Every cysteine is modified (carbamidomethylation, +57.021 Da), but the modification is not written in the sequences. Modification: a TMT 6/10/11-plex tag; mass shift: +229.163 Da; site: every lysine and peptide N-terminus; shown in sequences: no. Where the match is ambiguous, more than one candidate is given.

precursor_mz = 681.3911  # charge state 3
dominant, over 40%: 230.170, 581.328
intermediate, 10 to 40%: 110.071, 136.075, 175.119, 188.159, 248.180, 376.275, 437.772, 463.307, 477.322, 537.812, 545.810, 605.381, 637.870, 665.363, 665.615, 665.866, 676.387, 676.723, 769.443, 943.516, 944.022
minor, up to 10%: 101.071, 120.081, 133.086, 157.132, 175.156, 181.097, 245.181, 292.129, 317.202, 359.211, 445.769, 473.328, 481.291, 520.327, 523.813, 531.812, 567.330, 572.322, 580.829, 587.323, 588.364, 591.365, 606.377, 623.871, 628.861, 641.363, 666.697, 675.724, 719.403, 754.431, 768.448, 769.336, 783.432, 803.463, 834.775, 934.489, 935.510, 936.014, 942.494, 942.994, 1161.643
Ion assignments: 101.071 -> imm(Q), 136.075 -> imm(Y), 230.170 -> cleaved tag, 317.202 -> b1, 376.275 -> y1, 445.769 -> b4++, 477.322 -> y2, 481.291 -> b5++, 545.810 -> b6++, 572.322 -> b7-H2O++, 581.328 -> b7++, 605.381 -> y3, 628.861 -> b8-H2O++, 637.870 -> b8++, 675.724 -> precursor-NH3+++, 719.403 -> b9++, 768.448 -> y4, 783.432 -> b10++, 1161.643 -> b7
Call: SKSEAEALYQTK (prob. 99%)
Elemental formula: C82[13C]12H155N18[15N]3O28
Calculated mass: 2041.1664 Da
Measured neutral mass: 2041.151 Da

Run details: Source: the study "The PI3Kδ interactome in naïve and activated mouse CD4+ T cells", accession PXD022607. Sample source (organism): Mus musculus. The protein sample was treated with trypsin for digestion. Peptides were fragmented with HCD and the spectra were recorded on Q Exactive Plus.